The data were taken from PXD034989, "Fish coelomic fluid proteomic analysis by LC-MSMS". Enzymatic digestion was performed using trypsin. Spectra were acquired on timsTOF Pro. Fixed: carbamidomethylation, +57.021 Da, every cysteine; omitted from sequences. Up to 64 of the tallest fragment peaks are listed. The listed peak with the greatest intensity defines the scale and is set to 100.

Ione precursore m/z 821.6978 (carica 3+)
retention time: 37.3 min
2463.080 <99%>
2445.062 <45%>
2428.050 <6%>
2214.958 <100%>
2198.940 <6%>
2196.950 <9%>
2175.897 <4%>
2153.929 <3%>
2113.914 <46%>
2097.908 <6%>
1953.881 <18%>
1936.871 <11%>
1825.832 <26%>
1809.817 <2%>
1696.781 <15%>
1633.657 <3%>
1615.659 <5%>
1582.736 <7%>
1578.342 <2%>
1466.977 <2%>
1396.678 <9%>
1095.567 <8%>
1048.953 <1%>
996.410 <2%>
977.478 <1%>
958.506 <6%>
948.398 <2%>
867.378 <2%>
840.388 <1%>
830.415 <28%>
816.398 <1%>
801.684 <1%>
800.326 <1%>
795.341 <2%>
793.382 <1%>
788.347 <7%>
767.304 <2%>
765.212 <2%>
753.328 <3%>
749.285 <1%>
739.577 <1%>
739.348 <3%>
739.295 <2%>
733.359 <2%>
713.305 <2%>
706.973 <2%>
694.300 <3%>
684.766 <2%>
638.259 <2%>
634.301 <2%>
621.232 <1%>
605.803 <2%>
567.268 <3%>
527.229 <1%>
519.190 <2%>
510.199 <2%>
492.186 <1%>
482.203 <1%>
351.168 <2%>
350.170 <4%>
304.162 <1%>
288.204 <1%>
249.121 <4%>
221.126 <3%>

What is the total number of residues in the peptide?
It has 20 residues.

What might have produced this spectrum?
TFTCQENGEWDHKPVCGEIR
ID confidence: 99%
Alternatives: none in contention

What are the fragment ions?
221.126,a2
249.121,b2
288.204,y2
350.170,b3
482.203,a4
492.186,b4-H2O
510.199,b4
567.268,WDHK internal
605.803,y10++
621.232,b5-NH3
634.301,y5
638.259,b5
733.359,y6
749.285,b6-H2O
767.304,b6
830.415,y7
840.388,y14-NH3++
958.506,y8
1048.953,y17-NH3++
1095.567,y9
1396.678,y11
1582.736,y13
1615.659,b13-H2O
1633.657,b13
1696.781,y14
1825.832,y15
1936.871,y16-NH3
1953.881,y16
2113.914,y17
2175.897,b18
2196.950,y18-H2O
2214.958,y18
2463.080,prec

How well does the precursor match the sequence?
Theory gives m/z 821.6987; the error is then -1.1 ppm.